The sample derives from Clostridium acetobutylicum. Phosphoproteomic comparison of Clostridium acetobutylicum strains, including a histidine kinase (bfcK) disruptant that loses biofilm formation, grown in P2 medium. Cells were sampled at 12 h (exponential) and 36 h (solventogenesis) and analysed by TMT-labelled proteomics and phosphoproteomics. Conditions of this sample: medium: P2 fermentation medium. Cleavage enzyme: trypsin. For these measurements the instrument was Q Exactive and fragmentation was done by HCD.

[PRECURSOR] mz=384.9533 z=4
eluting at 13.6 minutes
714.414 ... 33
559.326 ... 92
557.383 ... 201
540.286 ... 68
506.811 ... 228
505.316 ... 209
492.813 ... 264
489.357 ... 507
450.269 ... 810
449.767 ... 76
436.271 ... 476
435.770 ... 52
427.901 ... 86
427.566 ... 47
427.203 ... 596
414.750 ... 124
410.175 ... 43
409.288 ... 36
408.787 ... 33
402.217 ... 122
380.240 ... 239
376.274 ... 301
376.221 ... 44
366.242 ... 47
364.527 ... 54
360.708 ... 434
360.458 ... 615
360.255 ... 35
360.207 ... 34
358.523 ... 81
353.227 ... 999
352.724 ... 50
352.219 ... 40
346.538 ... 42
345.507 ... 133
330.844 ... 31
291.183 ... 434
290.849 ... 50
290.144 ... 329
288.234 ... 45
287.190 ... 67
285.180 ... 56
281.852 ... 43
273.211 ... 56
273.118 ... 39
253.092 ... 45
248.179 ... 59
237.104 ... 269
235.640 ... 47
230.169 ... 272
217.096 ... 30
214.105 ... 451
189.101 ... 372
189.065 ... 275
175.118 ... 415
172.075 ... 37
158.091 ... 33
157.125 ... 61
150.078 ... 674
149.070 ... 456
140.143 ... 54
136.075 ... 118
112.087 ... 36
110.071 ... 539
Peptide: (+229.16)-GDK(+229.16)S(+79.97)AIHDR 99%
Modifications: a TMT 6/10/11-plex tag on the N-terminus, a TMT 6/10/11-plex tag on K3 and phosphorylation on S4 | Chemical formula: C56[13C]8H108N17[15N]2O22P | Calculated mass: 1535.7863 Da | Precursor mass error: -1.4 ppm | Bonds covered: 7 of 8 | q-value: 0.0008 | Organism: Clostridium acetobutylicum | Neutral mass: 1535.784 Da
Labelled peaks:
m/z 450.27: b5-H3PO4^2
m/z 360.46: parent-H3PO4^4
m/z 427.20: y3
m/z 110.07: imm H
m/z 214.11: y3^2
m/z 360.71: parent-H3PO4^4 M+1
m/z 175.12: y1
m/z 290.14: y2
m/z 230.17: intact tag
m/z 380.24: b3^2
m/z 506.81: b6-H3PO4^2
m/z 414.75: b4-H3PO4^2
m/z 402.22: b2
m/z 540.29: y4
m/z 287.19: b1
m/z 410.18: y3-NH3
m/z 273.12: y2-NH3
m/z 112.09: imm R-NH3
m/z 158.09: y1-NH3